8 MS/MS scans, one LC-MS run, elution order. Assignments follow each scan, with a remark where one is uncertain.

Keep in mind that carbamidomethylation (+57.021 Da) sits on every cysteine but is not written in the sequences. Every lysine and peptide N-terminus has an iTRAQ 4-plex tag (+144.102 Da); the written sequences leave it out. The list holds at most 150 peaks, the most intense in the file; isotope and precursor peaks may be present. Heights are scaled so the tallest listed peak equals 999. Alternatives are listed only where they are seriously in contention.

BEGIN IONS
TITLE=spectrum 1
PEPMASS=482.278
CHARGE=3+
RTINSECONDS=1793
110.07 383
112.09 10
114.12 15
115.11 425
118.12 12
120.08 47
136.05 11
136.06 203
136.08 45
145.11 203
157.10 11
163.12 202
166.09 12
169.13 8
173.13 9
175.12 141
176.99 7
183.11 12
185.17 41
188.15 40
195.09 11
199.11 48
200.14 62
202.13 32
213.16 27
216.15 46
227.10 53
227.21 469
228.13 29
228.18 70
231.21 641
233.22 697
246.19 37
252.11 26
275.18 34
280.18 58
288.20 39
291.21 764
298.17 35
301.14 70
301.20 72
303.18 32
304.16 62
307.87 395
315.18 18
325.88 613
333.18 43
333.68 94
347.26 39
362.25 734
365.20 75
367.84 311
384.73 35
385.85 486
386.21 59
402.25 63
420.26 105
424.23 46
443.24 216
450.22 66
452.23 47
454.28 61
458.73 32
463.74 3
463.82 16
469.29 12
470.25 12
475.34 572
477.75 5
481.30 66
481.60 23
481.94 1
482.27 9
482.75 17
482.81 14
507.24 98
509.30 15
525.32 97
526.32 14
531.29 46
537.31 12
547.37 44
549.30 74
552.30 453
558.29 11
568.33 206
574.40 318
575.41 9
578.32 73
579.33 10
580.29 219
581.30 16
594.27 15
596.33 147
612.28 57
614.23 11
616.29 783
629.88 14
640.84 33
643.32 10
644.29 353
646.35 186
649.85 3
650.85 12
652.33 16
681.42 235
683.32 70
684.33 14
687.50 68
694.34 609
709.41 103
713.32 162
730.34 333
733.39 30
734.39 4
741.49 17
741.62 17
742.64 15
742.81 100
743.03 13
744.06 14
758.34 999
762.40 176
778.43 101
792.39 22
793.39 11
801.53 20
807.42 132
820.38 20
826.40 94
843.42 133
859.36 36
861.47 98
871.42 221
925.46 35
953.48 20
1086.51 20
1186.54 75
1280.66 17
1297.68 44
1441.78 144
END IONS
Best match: ASM[Oxidation]GHNLVIAK
Chance of being right: 99%
Other possibilities: none close
Chemical formula: C57[13C]6H109N17[15N]2O17S | Measured neutral mass: 1443.812 Da
Peak identities: {"291.21": "y1", "362.25": "y2", "475.34": "y3", "574.40": "y4", "687.50": "y5", "801.53": "y6", "216.15": "b1", "303.18": "b2", "450.22": "b3", "507.24": "b4", "758.34": "b6", "871.42": "b7", "386.21": "b3-CH4SO", "443.24": "b4-CH4SO", "694.34": "b6-CH4SO", "807.42": "b7-CH4SO", "188.15": "a1", "275.18": "a2", "730.34": "a6", "843.42": "a7", "365.20": "int(HNL)", "110.07": "imm. H", "145.11": "whole tag", "114.12": "reporter ion", "115.11": "reporter ion", "575.41": "y4 M+1"}

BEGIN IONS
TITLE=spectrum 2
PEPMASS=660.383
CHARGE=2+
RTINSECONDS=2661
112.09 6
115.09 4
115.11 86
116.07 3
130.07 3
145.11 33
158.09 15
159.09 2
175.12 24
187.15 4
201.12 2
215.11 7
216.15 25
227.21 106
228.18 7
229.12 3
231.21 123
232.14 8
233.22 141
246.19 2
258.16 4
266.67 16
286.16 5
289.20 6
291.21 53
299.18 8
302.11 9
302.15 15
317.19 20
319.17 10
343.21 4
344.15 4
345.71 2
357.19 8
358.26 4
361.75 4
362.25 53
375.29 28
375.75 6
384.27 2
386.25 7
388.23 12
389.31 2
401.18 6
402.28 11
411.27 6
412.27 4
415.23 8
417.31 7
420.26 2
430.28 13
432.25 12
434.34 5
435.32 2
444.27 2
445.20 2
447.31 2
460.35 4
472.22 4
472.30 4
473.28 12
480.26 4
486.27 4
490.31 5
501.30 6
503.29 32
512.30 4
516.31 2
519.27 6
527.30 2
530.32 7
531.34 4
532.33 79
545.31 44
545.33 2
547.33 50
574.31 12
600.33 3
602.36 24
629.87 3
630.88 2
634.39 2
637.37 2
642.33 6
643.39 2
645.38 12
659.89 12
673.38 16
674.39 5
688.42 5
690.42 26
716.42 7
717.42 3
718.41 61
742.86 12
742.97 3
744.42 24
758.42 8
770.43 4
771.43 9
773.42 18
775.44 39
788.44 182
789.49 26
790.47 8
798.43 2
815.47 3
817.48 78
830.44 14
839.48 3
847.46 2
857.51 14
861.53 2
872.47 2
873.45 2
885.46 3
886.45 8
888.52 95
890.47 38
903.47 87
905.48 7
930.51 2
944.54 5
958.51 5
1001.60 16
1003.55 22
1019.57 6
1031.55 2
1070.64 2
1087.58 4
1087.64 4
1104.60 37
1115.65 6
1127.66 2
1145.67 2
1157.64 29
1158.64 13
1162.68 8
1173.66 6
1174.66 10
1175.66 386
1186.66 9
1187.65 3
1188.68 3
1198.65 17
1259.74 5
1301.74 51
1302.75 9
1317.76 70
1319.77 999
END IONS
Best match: KDWVALSGR
Chance of being right: 90%
Other possibilities: none close
Chemical formula: C54[13C]6H98N16[15N]2O15 | Measured neutral mass: 1318.751 Da
Peak identities: {"175.12": "y1", "232.14": "y2", "319.17": "y3", "432.25": "y4", "503.29": "y5", "602.36": "y6", "788.44": "y7", "903.47": "y8", "417.31": "b1", "532.33": "b2", "718.41": "b3", "817.48": "b4", "888.52": "b5", "1001.60": "b6", "501.30": "b6++", "1145.67": "b8", "158.09": "y1-NH3", "215.11": "y2-NH3", "302.15": "y3-NH3", "415.23": "y4-NH3", "486.27": "y5-NH3", "770.43": "y7-H2O", "885.46": "y8-H2O", "1127.66": "b8-H2O", "389.31": "a1", "690.42": "a3", "789.49": "a4", "1319.77": "precursor", "357.19": "int(WVA)", "401.18": "int(DWV)", "472.22": "int(DWVA)", "112.09": "imm. R-NH3", "159.09": "imm. W", "145.11": "whole tag", "115.11": "reporter ion"}
Probable second peptide in the scan: ATLDDLGQAK (2+, m/z 660.38): y1 291.21, b2 317.19, y2 362.25, b3 430.28, y3 490.31, b4 545.31, y4 547.33, b6 773.42, y6 775.44, b7 830.44, y7 890.47, y8 1003.55, y9 1104.60

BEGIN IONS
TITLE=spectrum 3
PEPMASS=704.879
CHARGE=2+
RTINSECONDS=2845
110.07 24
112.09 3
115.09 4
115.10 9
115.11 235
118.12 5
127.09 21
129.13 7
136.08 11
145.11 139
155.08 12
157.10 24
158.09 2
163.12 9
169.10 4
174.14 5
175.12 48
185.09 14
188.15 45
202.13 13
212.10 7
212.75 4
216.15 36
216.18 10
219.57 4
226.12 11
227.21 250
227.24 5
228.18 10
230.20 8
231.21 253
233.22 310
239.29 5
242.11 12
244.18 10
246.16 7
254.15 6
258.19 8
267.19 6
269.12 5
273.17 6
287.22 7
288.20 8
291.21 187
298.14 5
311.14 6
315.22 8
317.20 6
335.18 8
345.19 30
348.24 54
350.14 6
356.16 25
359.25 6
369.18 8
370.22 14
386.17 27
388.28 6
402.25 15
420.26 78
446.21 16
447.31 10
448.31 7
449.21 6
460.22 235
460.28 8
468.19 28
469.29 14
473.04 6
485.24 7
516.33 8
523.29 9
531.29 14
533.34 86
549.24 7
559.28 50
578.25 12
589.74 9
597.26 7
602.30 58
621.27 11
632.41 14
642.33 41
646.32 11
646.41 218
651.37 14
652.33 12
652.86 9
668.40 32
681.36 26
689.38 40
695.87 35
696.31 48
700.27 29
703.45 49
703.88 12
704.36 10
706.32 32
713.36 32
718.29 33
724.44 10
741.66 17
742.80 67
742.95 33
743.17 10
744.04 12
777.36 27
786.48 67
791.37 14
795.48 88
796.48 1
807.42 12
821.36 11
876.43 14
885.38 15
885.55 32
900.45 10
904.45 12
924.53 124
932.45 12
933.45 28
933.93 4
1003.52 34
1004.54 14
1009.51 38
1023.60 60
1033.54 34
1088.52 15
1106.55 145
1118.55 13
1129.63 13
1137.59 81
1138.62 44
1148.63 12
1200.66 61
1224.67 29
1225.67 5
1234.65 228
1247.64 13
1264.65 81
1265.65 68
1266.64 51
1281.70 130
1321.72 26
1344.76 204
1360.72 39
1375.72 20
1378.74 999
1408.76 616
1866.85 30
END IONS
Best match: AEDVM[Oxidation]AVIEK
Chance of being right: 90%
Other possibilities: none close
Chemical formula: C55[13C]6H105N13[15N]2O20S | Measured neutral mass: 1407.743 Da
Peak identities: {"291.21": "y1", "420.26": "y2", "533.34": "y3", "632.41": "y4", "216.15": "b1", "345.19": "b2", "460.22": "b3", "559.28": "b4", "777.36": "b6", "876.43": "b7", "1118.55": "b9", "402.25": "y2-H2O", "786.48": "y6-CH4SO", "885.55": "y7-CH4SO", "1129.63": "y9-CH4SO", "713.36": "b6-CH4SO", "188.15": "a1", "317.20": "a2", "531.29": "a4", "695.87": "precursor-H2O++", "1408.76": "precursor", "145.11": "whole tag", "115.11": "reporter ion"}

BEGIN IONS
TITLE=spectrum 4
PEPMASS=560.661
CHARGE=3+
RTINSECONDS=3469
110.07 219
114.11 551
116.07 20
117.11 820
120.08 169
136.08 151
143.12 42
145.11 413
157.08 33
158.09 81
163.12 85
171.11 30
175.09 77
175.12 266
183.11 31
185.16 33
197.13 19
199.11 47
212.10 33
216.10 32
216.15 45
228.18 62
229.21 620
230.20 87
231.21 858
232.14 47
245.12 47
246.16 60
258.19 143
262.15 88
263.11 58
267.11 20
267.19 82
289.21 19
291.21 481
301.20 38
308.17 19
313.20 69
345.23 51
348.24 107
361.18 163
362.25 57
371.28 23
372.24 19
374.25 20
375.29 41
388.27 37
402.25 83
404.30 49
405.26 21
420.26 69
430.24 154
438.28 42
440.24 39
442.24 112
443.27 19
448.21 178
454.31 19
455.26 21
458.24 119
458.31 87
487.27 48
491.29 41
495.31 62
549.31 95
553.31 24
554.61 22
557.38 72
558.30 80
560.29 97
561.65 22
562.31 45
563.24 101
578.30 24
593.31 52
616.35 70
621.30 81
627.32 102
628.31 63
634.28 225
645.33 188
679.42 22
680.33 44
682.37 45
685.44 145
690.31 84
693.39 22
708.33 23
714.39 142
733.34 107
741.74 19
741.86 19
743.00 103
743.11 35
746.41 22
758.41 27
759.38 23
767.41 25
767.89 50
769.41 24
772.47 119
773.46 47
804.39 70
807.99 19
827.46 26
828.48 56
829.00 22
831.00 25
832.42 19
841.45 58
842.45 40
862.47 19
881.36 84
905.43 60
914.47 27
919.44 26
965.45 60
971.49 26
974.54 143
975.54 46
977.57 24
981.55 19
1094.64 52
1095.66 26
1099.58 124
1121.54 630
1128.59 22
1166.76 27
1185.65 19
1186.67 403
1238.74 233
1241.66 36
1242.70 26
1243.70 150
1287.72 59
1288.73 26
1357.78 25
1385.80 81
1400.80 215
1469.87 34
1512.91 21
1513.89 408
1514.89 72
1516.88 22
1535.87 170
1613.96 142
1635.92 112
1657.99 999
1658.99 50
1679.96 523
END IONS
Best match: ESSVRALNALGFK
Chance of being right: 55%
Other possibilities: none close
Measured neutral mass: 1678.961 Da
Peak identities: {"291.21": "y1", "438.28": "y2", "495.31": "y3", "679.42": "y5", "361.18": "b2", "448.21": "b3", "1242.70": "b11", "246.16": "a1", "1679.96": "precursor", "120.08": "imm. F", "145.11": "whole tag", "114.11": "reporter ion", "117.11": "reporter ion"}

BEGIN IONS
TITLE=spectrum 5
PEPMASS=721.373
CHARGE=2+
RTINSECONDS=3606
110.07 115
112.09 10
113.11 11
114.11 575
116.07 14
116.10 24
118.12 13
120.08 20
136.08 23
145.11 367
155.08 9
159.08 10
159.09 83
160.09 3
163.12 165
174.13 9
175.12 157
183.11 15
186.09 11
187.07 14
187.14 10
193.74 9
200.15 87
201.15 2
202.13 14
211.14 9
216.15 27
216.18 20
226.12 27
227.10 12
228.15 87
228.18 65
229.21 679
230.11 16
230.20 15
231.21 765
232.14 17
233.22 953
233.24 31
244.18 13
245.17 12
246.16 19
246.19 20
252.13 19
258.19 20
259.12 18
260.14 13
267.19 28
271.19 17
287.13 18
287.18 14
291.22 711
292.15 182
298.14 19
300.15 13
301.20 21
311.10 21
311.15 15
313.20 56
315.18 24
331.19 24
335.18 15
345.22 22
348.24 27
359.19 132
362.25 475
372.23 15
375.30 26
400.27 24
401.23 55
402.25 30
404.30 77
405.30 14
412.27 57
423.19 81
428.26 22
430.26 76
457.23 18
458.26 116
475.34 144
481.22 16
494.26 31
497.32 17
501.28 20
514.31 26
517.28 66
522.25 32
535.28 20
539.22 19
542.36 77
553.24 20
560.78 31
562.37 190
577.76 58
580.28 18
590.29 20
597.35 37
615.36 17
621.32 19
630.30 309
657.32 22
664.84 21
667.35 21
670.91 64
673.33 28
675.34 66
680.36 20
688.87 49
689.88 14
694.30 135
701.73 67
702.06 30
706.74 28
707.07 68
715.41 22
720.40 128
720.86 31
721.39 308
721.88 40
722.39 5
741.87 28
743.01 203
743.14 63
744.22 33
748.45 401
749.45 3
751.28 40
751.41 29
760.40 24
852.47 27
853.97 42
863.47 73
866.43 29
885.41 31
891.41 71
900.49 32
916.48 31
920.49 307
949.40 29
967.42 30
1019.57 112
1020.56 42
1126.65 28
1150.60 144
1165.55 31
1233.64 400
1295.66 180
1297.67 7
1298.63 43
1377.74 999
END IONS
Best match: M[Oxidation]MVGDWSIAK
Chance of being right: 99%
Other possibilities: none close
Chemical formula: C58[13C]6H104N14[15N]2O17S2 | Measured neutral mass: 1440.731 Da
Peak identities: {"291.22": "y1", "362.25": "y2", "475.34": "y3", "562.37": "y4", "748.45": "y5", "863.47": "y6", "920.49": "y7", "1019.57": "y8", "1150.60": "y9", "292.15": "b1", "423.19": "b2", "522.25": "b3", "694.30": "b5", "967.42": "b7", "345.22": "y2-NH3", "501.28": "y8-H2O++", "359.19": "b2-CH4SO", "458.26": "b3-CH4SO", "630.30": "b5-CH4SO", "949.40": "b7-H2O", "494.26": "a3", "159.09": "imm. W", "145.11": "whole tag", "114.11": "reporter ion", "116.10": "reporter ion", "160.09": "imm. W M+1", "749.45": "y5 M+1"}

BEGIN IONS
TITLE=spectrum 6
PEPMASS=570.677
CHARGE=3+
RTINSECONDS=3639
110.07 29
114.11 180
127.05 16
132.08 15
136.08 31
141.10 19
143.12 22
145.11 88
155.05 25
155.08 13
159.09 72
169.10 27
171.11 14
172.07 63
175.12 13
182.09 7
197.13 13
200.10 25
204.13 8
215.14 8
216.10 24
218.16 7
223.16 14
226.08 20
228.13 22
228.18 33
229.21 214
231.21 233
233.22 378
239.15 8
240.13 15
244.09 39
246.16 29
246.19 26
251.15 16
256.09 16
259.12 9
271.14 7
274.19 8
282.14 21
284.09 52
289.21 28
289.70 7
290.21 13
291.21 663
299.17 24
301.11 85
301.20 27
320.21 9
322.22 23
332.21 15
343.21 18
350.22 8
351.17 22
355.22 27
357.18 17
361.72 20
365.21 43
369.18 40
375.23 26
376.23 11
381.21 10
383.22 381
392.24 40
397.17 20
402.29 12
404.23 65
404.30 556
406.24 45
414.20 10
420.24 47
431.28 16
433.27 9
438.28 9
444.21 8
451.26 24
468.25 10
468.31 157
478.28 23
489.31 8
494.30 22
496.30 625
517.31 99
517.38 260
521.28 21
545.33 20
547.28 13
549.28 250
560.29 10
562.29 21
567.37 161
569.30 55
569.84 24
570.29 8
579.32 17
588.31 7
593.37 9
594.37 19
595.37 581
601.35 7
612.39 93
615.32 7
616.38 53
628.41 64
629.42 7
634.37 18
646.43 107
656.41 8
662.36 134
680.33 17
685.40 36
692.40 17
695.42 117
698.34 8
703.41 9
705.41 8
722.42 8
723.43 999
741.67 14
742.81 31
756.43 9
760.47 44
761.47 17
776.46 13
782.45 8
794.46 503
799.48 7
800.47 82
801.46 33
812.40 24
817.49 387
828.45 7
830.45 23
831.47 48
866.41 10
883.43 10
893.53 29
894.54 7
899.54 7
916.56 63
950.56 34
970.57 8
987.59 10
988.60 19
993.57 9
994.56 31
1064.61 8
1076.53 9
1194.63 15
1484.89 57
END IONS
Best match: THLVQAVGNELLK
Chance of being right: 99%
Other possibilities: none close
Chemical formula: C71[13C]6H132N20[15N]2O21 | Measured neutral mass: 1709.009 Da
Peak identities: {"291.21": "y1", "404.30": "y2", "517.38": "y3", "646.43": "y4", "760.47": "y5", "817.49": "y6", "916.56": "y7", "987.59": "y8", "494.30": "y8++", "246.16": "b1", "383.22": "b2", "496.30": "b3", "595.37": "b4", "723.43": "b5", "794.46": "b6", "893.53": "b7", "950.56": "b8", "1064.61": "b9", "274.19": "y1-NH3", "628.41": "y4-H2O", "799.48": "y6-H2O", "800.47": "y6-NH3", "970.57": "y8-NH3", "365.21": "b2-H2O", "705.41": "b5-H2O", "776.46": "b6-H2O", "218.16": "a1", "355.22": "a2", "468.31": "a3", "567.37": "a4", "143.12": "int(AV-CO)", "171.11": "int(AV)", "172.07": "int(GN)", "200.10": "int(QA)", "216.10": "int(NE-CO)", "223.16": "int(HL-CO)", "226.08": "int(NE-H2O)", "228.13": "int(VQ)", "244.09": "int(NE)", "251.15": "int(HL)", "271.14": "int(VGN)", "299.17": "int(VQA)", "301.11": "int(GNE)", "350.22": "int(HLV)", "357.18": "int(NEL)", "414.20": "int(GNEL)", "110.07": "imm. H", "145.11": "whole tag", "114.11": "reporter ion", "629.42": "y4-H2O M+1"}

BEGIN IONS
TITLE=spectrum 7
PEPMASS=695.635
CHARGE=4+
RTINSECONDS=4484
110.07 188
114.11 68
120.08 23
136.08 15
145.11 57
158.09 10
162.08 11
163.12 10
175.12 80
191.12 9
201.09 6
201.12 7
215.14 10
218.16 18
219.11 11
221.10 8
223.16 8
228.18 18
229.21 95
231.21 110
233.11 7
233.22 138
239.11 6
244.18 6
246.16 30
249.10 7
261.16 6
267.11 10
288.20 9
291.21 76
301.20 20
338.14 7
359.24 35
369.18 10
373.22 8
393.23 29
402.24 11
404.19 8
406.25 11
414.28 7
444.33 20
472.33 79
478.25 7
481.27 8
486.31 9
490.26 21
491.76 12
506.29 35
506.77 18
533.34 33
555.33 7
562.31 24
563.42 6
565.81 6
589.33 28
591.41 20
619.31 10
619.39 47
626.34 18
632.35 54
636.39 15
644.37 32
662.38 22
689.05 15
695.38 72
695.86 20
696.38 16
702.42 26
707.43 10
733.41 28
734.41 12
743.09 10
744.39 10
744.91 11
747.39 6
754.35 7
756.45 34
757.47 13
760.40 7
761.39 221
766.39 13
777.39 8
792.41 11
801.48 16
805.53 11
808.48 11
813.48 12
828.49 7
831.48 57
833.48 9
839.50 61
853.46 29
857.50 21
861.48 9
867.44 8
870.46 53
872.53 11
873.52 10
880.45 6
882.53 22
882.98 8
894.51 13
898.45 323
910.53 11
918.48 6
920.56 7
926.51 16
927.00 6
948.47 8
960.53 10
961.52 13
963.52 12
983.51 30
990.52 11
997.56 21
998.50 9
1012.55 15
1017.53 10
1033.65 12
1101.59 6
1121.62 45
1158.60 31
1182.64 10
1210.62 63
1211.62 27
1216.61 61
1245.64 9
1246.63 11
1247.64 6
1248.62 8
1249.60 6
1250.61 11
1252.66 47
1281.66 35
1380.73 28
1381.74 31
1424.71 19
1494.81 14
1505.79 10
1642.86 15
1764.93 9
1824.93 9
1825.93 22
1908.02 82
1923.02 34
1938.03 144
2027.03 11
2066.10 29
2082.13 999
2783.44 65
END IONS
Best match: TLLFHTASYLKPEEQAELEK
Chance of being right: 99%
Other possibilities: none close
Chemical formula: C119[13C]9H203N28[15N]3O37 | Measured neutral mass: 2778.511 Da
Peak identities: {"291.21": "y1", "533.34": "y3", "662.38": "y4", "861.48": "y6", "990.52": "y7", "1216.61": "y9", "744.91": "y10++", "882.98": "y12++", "1923.02": "y14", "1012.55": "y15++", "246.16": "b1", "359.24": "b2", "472.33": "b3", "619.39": "b4", "756.45": "b5", "857.50": "b6", "402.24": "y2-H2O", "644.37": "y4-H2O", "910.53": "b7-H2O", "997.56": "b8-H2O", "218.16": "a1", "444.33": "a3", "110.07": "imm. H", "120.08": "imm. F", "136.08": "imm. Y", "145.11": "whole tag", "114.11": "reporter ion"}

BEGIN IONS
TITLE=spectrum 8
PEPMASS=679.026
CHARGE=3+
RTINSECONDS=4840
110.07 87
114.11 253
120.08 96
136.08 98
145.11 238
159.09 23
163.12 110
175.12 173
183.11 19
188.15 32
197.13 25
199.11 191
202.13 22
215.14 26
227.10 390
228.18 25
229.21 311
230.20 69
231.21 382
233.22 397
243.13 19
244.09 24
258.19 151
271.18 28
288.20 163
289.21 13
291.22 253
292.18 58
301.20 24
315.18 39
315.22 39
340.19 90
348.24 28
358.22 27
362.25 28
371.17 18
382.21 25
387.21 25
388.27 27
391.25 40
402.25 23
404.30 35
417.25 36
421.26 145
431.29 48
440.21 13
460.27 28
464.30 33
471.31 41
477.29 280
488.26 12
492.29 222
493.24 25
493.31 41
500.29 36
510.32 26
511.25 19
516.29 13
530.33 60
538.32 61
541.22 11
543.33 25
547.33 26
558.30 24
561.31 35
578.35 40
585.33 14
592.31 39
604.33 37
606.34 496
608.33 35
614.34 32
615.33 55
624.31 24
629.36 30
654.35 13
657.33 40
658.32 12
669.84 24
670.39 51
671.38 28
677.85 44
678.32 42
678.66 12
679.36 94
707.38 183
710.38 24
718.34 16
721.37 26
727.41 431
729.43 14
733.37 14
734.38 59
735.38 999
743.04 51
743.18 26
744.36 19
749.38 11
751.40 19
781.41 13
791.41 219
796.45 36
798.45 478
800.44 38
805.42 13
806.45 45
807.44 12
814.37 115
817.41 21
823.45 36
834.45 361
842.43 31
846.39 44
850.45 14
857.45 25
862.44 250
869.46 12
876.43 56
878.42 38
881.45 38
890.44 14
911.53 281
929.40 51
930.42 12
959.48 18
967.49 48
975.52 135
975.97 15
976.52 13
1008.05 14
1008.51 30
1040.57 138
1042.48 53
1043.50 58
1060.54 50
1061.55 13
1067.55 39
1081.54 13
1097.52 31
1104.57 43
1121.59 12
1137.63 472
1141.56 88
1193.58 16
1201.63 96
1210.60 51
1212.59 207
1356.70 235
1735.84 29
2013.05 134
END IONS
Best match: LYANEVPEIAGGM[Oxidation]LEIR
Chance of being right: 99%
Other possibilities: none close
Chemical formula: C87[13C]3H147N22[15N]O28S | Measured neutral mass: 2034.056 Da
Peak identities: {"175.12": "y1", "288.20": "y2", "417.25": "y3", "530.33": "y4", "734.38": "y6", "791.41": "y7", "862.44": "y8", "975.52": "y9", "1104.57": "y10", "1201.63": "y11", "258.19": "b1", "421.26": "b2", "492.29": "b3", "606.34": "b4", "735.38": "b5", "834.45": "b6", "1060.54": "b8", "271.18": "y2-NH3", "670.39": "y6-CH4SO", "727.41": "y7-CH4SO", "798.45": "y8-CH4SO", "911.53": "y9-CH4SO", "1040.57": "y10-CH4SO", "1137.63": "y11-CH4SO", "592.31": "y11-H2O++", "718.34": "b5-NH3", "817.41": "b6-NH3", "1043.50": "b8-NH3", "230.20": "a1", "464.30": "a3", "578.35": "a4", "707.38": "a5", "806.45": "a6", "340.19": "int(PEI)", "440.21": "int(NEVP)", "136.08": "imm. Y", "145.11": "whole tag", "114.11": "reporter ion", "289.21": "y2 M+1", "976.52": "y9 M+1"}

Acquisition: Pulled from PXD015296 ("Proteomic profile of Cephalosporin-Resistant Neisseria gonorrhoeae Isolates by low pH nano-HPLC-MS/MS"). This sample is of Neisseria gonorrhoeae origin. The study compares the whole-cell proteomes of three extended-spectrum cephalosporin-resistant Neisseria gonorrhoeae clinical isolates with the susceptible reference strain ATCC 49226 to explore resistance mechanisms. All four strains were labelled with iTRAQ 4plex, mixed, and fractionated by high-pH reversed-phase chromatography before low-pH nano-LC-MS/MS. Sample details: material: cells; medium: GC agar; time: 20 h growth; extract: whole-cell lysate, tryptic peptides; itraq channels: reference strain ATCC 49226 (114) and three cephalosporin-resistant clinical isolates (115, 116, 117). Digestion protease: trypsin. MS instrument: Q Exactive.